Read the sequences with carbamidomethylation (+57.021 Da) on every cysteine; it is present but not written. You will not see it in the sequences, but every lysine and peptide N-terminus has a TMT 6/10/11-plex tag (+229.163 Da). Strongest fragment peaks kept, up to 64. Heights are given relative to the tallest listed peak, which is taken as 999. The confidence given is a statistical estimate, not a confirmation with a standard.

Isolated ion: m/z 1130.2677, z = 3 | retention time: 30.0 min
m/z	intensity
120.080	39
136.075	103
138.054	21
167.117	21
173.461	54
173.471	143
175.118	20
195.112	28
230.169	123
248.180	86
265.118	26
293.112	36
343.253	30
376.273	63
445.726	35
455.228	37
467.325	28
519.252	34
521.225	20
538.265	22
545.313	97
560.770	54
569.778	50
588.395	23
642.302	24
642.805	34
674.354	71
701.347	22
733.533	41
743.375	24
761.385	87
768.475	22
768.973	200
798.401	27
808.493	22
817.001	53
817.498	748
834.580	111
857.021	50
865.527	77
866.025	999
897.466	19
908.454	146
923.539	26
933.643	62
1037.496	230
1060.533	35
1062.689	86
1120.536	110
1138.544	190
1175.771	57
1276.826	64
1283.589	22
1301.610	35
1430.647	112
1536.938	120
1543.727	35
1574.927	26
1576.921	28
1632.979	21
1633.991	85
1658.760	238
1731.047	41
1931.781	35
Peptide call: LSDESFETYELDPPPYTLEVTKK, 0.99
Mods: only the fixed ones; Calculated monoisotopic mass: 3387.7946 Da; Matched intensity: 84%; Organism: Chaetomium thermophilum; Measured neutral mass: 3387.781 Da; Residues whose order the peaks leave open: S2-D3, P15-Y16
Explained peaks: {"866.025": "y11 2+", "817.498": "y10 2+", "1658.760": "b12", "1037.496": "b7", "768.973": "y9 2+", "1138.544": "b8", "908.454": "b6", "230.169": "intact tag", "1536.938": "y9", "1430.647": "b10", "834.580": "y3", "1120.536": "b8-H2O", "136.075": "Imm-Y", "545.313": "b3", "761.385": "b5", "1062.689": "y5", "1633.991": "y10", "674.354": "b4", "1276.826": "y7", "376.273": "y1", "933.643": "y4", "1175.771": "y6", "857.021": "y11-H2O 2+", "1731.047": "y11", "733.533": "y2", "120.080": "Imm-F", "455.228": "int(PPPY)", "293.112": "int(YE)", "1301.610": "b9", "1543.727": "b11", "343.253": "b1", "195.112": "int(PP)", "467.325": "y4 2+", "923.539": "y12 2+", "265.118": "int(TY)", "743.375": "b5-H2O", "588.395": "y6 2+", "808.493": "y10-H2O 2+", "1283.589": "b9-H2O", "701.347": "int(PPYTLE)", "167.117": "int(PP-CO)", "521.225": "int(YELD)"}

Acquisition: Source organism: Thermochaetoides thermophila. Sample conditions: strain: CGMCC 3.17990; material: mycelium; medium: CCM medium; time: 3 days growth; temperature: 30, 50 and 55 °C mixed in one TMT set; fraction: 15. The protease here was trypsin. MS instrument: Q Exactive Plus | fragmentation: HCD.